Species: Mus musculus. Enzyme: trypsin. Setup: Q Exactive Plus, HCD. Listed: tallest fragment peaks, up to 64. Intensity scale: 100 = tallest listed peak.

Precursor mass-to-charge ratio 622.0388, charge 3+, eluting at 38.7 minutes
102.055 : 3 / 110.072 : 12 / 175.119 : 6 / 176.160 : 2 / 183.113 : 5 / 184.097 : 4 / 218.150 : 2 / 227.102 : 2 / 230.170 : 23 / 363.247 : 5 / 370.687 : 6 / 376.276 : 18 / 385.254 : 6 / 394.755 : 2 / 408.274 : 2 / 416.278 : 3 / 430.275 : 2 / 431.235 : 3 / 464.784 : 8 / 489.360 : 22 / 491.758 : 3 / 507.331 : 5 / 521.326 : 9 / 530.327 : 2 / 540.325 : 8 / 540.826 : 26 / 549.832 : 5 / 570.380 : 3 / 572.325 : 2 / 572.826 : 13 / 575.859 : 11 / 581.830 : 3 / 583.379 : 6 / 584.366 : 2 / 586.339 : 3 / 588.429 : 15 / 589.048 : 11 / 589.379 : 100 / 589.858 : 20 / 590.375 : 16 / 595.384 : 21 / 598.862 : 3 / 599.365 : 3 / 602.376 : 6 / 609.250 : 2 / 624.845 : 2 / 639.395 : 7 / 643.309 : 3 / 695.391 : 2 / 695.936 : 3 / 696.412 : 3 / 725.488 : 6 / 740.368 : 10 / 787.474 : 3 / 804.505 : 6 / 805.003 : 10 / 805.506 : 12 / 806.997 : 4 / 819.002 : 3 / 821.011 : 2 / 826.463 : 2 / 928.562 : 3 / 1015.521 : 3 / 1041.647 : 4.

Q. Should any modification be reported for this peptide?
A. Yes. To report: a TMT 6/10/11-plex tag on the N-terminus, a TMT 6/10/11-plex tag on K1, phosphorylation on S5 and a TMT 6/10/11-plex tag on K10.

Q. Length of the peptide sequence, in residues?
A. Number of residues: 10.

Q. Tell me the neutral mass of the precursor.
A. From (m/z − 1.00728) × 3 we get 1863.095 Da.

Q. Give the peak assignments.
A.
110.072,immonium H
230.170,cleaved tag
363.247,y4++
376.276,y1
394.755,b3++
430.275,b4++
464.784,b5-H3PO4++
489.360,y2
521.326,b6-H3PO4++
588.429,y3
589.379,prec-H3PO4+++
589.858,b7-H3PO4++
639.395,b8-H3PO4++
695.936,b9-H3PO4++
725.488,y4
928.562,b5-H3PO4
1041.647,b6-H3PO4

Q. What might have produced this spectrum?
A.
- [TMT6plex]-K[TMT6plex]NSAS[Phospho]LHVLK[TMT6plex] (98%)

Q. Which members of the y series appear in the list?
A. y1, y2, y3 and y4.

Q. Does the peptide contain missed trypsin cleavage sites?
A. 1 in total, after K1.

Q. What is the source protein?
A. Solute carrier organic anion transporter family member 1B2 (Slco1b2, Q9JJL3), residues 286 to 295.

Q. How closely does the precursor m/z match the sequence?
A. m/z calculated: 622.0390. Resulting error: -0.3 ppm.